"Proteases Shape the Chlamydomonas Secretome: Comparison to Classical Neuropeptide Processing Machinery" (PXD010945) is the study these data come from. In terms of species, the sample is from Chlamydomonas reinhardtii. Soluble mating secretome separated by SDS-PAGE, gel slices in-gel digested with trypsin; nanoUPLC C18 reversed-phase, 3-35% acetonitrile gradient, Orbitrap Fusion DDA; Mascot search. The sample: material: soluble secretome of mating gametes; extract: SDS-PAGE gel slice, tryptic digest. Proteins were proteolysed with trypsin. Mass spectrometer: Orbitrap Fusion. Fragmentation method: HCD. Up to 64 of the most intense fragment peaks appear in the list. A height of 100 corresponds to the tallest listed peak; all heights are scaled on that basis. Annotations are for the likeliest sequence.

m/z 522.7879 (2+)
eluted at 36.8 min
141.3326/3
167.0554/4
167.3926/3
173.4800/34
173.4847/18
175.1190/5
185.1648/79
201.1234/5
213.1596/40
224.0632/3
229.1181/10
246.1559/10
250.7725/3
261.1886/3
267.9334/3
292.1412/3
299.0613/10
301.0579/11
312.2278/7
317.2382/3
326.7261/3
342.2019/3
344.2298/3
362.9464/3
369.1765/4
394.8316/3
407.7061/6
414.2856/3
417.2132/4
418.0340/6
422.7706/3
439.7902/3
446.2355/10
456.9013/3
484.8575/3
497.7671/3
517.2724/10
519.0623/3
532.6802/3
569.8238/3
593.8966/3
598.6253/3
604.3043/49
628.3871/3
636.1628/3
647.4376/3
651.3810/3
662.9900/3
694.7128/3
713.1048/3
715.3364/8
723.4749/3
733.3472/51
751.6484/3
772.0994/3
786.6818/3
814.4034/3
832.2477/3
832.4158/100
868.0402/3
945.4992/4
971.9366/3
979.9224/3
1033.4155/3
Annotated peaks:
- 175.12: y1 +R
- 246.16: y2 +A
- 446.24: y4 +AE
- 517.27: y5 +A
- 604.30: y6 +S
- 733.35: y7 +E
- 832.42: y8 +V
- 945.50: y9 +I
- 213.16: b2 +VI
- 312.23: b3 +V
- 715.34: y7-H2O
- 814.40: y8-H2O
- 407.71: y8-H2O++
- 185.16: a2
- 201.12: internal VE-CO
- 229.12: internal VE
- 342.20: internal IVE
Interpretation: VIVESAAEAR - confident, 99%
Mods: none
Formula: C44H77N13O16
Explained intensity: 67%
Backbone bonds with an ion: 8 of 9
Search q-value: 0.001
Measured neutral mass: 1043.561 Da
Order not shown by the fragments: A7-E8